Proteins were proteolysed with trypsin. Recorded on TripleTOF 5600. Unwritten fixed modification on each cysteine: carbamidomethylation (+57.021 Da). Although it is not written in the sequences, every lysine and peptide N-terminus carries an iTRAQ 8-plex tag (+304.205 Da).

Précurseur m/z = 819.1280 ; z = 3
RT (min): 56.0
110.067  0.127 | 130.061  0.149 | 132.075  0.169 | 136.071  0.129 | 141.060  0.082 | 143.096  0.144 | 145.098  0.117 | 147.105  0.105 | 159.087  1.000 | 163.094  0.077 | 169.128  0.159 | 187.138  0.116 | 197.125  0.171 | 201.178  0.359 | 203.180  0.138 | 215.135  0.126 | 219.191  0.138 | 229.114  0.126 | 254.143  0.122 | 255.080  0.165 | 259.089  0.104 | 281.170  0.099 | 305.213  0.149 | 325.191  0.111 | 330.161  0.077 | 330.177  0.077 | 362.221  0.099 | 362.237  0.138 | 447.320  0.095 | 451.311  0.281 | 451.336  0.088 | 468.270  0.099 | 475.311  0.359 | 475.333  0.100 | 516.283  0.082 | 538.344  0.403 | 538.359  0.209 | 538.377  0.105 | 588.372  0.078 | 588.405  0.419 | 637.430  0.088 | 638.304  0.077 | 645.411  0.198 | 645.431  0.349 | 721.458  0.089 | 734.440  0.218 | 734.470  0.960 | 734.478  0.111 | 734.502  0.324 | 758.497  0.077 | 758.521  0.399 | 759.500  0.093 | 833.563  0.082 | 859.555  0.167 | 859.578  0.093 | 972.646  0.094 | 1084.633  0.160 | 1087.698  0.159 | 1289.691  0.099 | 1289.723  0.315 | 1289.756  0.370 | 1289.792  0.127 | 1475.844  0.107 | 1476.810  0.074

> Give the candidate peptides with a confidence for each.
GLIGITLDSDWFVPVSK, probability 99%

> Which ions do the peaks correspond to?
305.213 = whole tag; 362.237 = b(1); 447.320 = a(2); 451.311 = y(1); 475.311 = b(2); 538.344 = y(2); 588.405 = b(3); 637.430 = y(3); 645.431 = b(4); 734.470 = y(4); 758.497 = b(5); 859.555 = b(6); 972.646 = b(7); 1289.723 = b(10)